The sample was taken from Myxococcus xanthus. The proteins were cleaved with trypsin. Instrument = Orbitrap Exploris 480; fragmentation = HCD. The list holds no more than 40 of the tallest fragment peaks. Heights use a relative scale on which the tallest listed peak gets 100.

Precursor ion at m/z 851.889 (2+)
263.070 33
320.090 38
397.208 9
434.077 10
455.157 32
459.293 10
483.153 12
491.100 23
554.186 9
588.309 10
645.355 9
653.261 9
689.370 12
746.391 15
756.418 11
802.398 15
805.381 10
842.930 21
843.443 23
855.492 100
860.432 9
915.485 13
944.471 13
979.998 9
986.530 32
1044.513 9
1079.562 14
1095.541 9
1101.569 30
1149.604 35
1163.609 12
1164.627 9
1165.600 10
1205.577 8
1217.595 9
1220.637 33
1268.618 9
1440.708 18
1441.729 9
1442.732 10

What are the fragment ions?
m/z 459.293: y5
m/z 645.355: y7
m/z 855.492: y9
m/z 986.530: y10
m/z 1149.604: y11
m/z 1220.637: y12
m/z 1440.708: y14
m/z 263.070: b2
m/z 320.090: b3
m/z 483.153: b4
m/z 554.186: b5
m/z 455.157: a4
m/z 397.208: internal PIAD

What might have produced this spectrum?
DM[Oxidation]GYAYMPIADALAGK (confidence 0.90)

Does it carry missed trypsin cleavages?
Zero.

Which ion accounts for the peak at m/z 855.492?
m/z 855.492 is assigned as y9, that is, the last 9 residues (PIADALAGK), charge 1+.

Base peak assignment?
You are looking at y9 at m/z 855.492, which corresponds to the last 9 residues (PIADALAGK), charge 1+.